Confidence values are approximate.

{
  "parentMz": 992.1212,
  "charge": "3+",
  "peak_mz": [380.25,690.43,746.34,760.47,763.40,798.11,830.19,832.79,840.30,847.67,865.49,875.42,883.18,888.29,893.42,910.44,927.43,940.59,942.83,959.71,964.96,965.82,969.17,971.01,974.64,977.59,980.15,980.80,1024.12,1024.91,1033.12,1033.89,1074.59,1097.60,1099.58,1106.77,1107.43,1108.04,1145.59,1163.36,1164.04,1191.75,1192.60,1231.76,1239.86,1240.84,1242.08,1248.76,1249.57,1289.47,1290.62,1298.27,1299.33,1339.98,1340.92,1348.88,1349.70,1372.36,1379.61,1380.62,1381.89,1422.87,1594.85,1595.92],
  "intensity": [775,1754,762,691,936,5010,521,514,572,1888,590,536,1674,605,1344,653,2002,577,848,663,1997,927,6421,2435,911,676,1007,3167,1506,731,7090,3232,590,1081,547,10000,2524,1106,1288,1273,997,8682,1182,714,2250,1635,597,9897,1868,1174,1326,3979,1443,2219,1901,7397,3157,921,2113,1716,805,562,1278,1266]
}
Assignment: MM[Oxidation]TVNGLFGAGDAVGGTPHAFSSGSFTEGR
Conf.: 0.75
Other possibilities: M[Oxidation]MTVNGLFGAGDAVGGTPHAFSSGSFTEGR (0.25)
The fragments leave the site open.
Neutral mass: 2973.342 Da
Peak assignments (best match): 380.25: b3; 690.43: y13++; 746.34: b7-NH3; 760.47: y15-H2O++; 763.40: b7; 798.11: y16++; 832.79: y26+++; 840.30: y8; 847.67: y17++; 883.18: y18++; 893.42: b8-NH3; 910.44: b8; 927.43: y9; 940.59: y19++; 969.17: y20++; 1033.12: y22++; 1074.59: y10; 1097.60: y23-H2O++; 1106.77: y23++; 1145.59: y11; 1163.36: y24++; 1191.75: y25++; 1248.76: y26++; 1298.27: y27++; 1348.88: y28++; 1372.36: b28++; 1379.61: y13; 1594.85: y16; 1595.92: y16 isotope

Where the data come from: Organisms in this study: Bathymodiolus thermophilus and Bathymodiolus azoricus. Sample details: material: gill tissue. The digestion used trypsin. Expect fragment mass errors of up to 0.5 m/z.